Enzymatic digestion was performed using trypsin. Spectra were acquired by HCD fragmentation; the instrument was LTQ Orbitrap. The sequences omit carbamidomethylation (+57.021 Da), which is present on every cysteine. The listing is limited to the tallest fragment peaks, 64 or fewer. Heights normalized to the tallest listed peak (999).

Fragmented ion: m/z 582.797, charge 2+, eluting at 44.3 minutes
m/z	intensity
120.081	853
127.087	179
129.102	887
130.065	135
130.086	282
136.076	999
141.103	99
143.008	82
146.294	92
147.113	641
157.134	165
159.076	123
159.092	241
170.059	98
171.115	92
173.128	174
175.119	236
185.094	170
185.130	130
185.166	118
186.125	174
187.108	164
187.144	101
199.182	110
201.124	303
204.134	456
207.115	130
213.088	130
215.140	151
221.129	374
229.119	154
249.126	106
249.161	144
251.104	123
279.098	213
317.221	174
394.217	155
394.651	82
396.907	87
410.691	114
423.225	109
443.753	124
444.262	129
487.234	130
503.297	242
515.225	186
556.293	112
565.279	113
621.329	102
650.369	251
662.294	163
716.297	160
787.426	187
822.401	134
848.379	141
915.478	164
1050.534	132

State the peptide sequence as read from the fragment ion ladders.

With m/z 582.797 and charge 2+, the precursor has a neutral mass of 1163.579 Da.

With water plus a proton (19.018) as the starting point, the y ladder from the C-terminus reads:
y1 147.113: +128.095 = K
y2 204.134: +57.021 = G
y3 317.221: +113.087 = L/I
y4 503.297: +186.076 = W
y5 650.369: +147.072 = F
y6 787.426: +137.057 = H
Between the last y ion and the whole peptide (MH+): 377.16 = residues left unassigned

Starting from a proton (1.007), the b series reads from the N-terminus:
b2 279.098: +278.091 = maybe D + Y, or F + M, or M + M(+15.99); order not shown
b4 515.225: +236.127 = maybe H + V; order not shown
b5 662.294: +147.069 = F
b6 848.379: +186.085 = W
Last b ion to whole peptide (MH+, less water): 298.20 = residues left unassigned

Joining the ladders at b 279.098 and y 787.426: 99.07 = V

Partial sequence: [278.091 Da]VHFWLGK. I and L are not distinguished.

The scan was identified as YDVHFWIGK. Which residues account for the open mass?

Gap 278.091 -> YD (278.090)
Calculated mass 1163.576 Da; observed 1163.579 Da.

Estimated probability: 99%
Assigned peaks:
m/z 147.113: y1
m/z 204.134: y2
m/z 317.221: y3
m/z 503.297: y4
m/z 650.369: y5
m/z 787.426: y6
m/z 394.217: y6++
m/z 443.753: y7++
m/z 279.098: b2
m/z 515.225: b4
m/z 662.294: b5
m/z 848.379: b6
m/z 129.102: y1-H2O
m/z 130.086: y1-NH3
m/z 186.125: y2-H2O
m/z 187.108: y2-NH3
m/z 251.104: a2
m/z 487.234: a4
m/z 171.115: int. IG
m/z 120.081: Imm-F
m/z 136.076: Imm-Y
m/z 159.092: Imm-W